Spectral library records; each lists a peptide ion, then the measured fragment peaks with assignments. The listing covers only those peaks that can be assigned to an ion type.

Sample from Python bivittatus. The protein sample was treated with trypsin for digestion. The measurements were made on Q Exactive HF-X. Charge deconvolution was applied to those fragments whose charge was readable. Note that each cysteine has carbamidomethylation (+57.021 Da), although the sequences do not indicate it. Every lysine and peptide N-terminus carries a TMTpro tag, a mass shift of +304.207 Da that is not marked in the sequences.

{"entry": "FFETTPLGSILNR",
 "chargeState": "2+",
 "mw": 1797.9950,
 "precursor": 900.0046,
 "peaks": [[112.087, 1, "imm R-NH3"], [120.081, 4, "imm F"], [175.119, 8, "y1+"], [268.166, 2, "int(PLG)"], [272.135, 2, "y2-NH3+"], [289.162, 1, "y2+"], [305.214, 6, "cleaved tag"], [355.198, 1, "int(PLGS)"], [402.246, 1, "y3+"], [424.288, 4, "a1+"], [452.283, 12, "b1+"], [599.353, 3, "b2+"], [659.385, 2, "y6+"], [728.395, 5, "b3+"], [811.431, 1, "b4-H2O+"], [829.440, 3, "b4+"], [852.494, 2, "y8-NH3+"], [869.521, 10, "y8+"], [912.480, 3, "b5-H2O+"], [930.489, 8, "b5+"], [970.569, 4, "y9+"], [1071.616, 8, "y10+"], [1140.627, 1, "b7+"], [1197.645, 2, "b8+"], [1200.663, 7, "y11+"], [1266.673, 2, "b9-H2O+"], [1284.678, 1, "b9+"], [1347.727, 12, "y12+"], [1799.002, 100, "parent+"]]}
Chance of being right: 0.99

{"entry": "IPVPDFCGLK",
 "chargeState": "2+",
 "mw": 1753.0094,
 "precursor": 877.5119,
 "peaks": [[120.081, 7, "imm F"], [169.134, 4, "int(PV-CO)"], [185.092, 2, "int(PD-CO)"], [197.128, 4, "int(PV)"], [213.087, 5, "int(PD)"], [305.214, 35, "cleaved tag"], [360.155, 2, "int(PDF)"], [390.303, 46, "a1+"], [418.298, 100, "b1+"], [451.320, 56, "y1+"], [515.351, 5, "b2+"], [520.186, 2, "int(PDFC)"], [556.276, 1, "int(PVPDF)"], [564.404, 9, "y2+"], [577.207, 1, "int(PDFCG)"], [586.424, 7, "a3+"], [614.419, 18, "b3+"], [621.425, 14, "y3+"], [690.292, 3, "int(PDFCGL)"], [716.305, 1, "int(PVPDFC)"], [781.457, 9, "y4+"], [826.499, 4, "b5+"], [928.525, 18, "y5+"], [1043.548, 3, "y6+"], [1122.587, 1, "y7-H2O+"], [1140.604, 73, "y7+"], [1239.669, 2, "y8+"], [1318.711, 1, "y9-H2O+"], [1336.726, 45, "y9+"]]}
Chance of being right: 0.99

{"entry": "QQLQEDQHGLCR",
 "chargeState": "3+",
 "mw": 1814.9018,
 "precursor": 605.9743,
 "peaks": [[110.072, 57, "imm H"], [112.087, 8, "imm R-NH3"], [158.093, 10, "y1-NH3+"], [175.119, 38, "y1+"], [195.087, 3, "int(HG)"], [242.150, 4, "int(QL)"], [244.093, 3, "int(DQ)"], [305.215, 23, "cleaved tag"], [318.123, 5, "y2-NH3+"], [335.150, 11, "y2+"], [377.176, 4, "y6-NH3++"], [405.279, 6, "a1+"], [433.273, 68, "b1+"], [443.204, 3, "y7++"], [448.233, 10, "y3+"], [505.255, 71, "y4+"], [533.337, 5, "a2+"], [561.332, 100, "b2+"], [625.288, 4, "y5-NH3+"], [642.314, 65, "y5+"], [646.419, 5, "a3+"], [657.388, 5, "b3-NH3+"], [674.416, 41, "b3+"], [753.343, 11, "y6-NH3+"], [770.373, 35, "y6+"], [802.474, 12, "b4+"], [885.399, 12, "y7+"], [996.426, 4, "y8-H2O+"], [1014.441, 37, "y8+"], [1046.544, 14, "b6+"], [1124.489, 3, "y9-H2O+"], [1125.476, 19, "y9-NH3+"], [1142.500, 28, "y9+"], [1174.599, 9, "b7+"], [1255.582, 12, "y10+"], [1481.762, 4, "b10+"]]}
Chance of being right: 0.99

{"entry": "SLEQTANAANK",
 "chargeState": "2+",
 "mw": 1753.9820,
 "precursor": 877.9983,
 "peaks": [[305.214, 11, "cleaved tag"], [364.251, 1, "a1+"], [392.246, 12, "b1+"], [451.320, 14, "y1+"], [477.335, 2, "a2+"], [487.320, 1, "b2-H2O+"], [505.330, 7, "b2+"], [548.335, 1, "y2-NH3+"], [565.363, 13, "y2+"], [606.379, 2, "a3+"], [634.373, 14, "b3+"], [636.400, 13, "y3+"], [707.437, 9, "y4+"], [734.436, 2, "a4+"], [762.432, 13, "b4+"], [804.455, 2, "y5-NH3+"], [821.480, 10, "y5+"], [835.484, 1, "a5+"], [845.468, 2, "b5-H2O+"], [863.479, 9, "b5+"], [868.992, 5, "parent-H2O++"], [875.492, 1, "y6-NH3+"], [892.517, 8, "y6+"], [906.521, 1, "a6+"], [916.505, 3, "b6-H2O+"], [934.517, 9, "b6+"], [993.565, 8, "y7+"], [1020.564, 2, "a7+"], [1048.559, 12, "b7+"], [1104.597, 2, "y8-NH3+"], [1119.597, 12, "b8+"], [1121.624, 5, "y8+"], [1173.612, 1, "b9-NH3+"], [1190.634, 8, "b9+"], [1232.647, 1, "y9-H2O+"], [1250.667, 4, "y9+"], [1304.672, 8, "b10+"], [1363.750, 3, "y10+"], [1754.988, 100, "parent+"]]}
Chance of being right: 0.99

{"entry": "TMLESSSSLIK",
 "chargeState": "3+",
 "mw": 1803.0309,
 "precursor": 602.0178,
 "peaks": [[147.076, 3, "int(SS-CO)"], [157.061, 9, "int(SS-H2O)"], [173.128, 5, "int(SL-CO)"], [175.071, 5, "int(SS)"], [199.071, 7, "int(ES-H2O)"], [201.123, 3, "int(SL)"], [215.139, 2, "int(LE-CO)"], [217.082, 2, "int(ES)"], [243.134, 6, "int(LE)"], [305.214, 11, "cleaved tag"], [406.262, 10, "b1+"], [451.320, 100, "y1+"], [519.291, 2, "b2-H2O+"], [537.303, 50, "b2+"], [564.404, 88, "y2+"], [622.393, 4, "a3+"], [650.387, 71, "b3+"], [677.488, 14, "y3+"], [751.436, 3, "a4+"], [764.520, 10, "y4+"], [779.428, 84, "b4+"], [838.465, 2, "a5+"], [848.451, 33, "b5-H2O+"], [851.553, 3, "y5+"], [866.461, 28, "b5+"], [935.483, 15, "b6-H2O+"], [953.493, 6, "b6+"], [1022.515, 5, "b7-H2O+"], [1040.526, 2, "b7+"], [1099.558, 1, "a8+"], [1109.547, 27, "b8-H2O+"], [1127.557, 5, "b8+"], [1222.632, 2, "b9-H2O+"]]}
Chance of being right: 0.99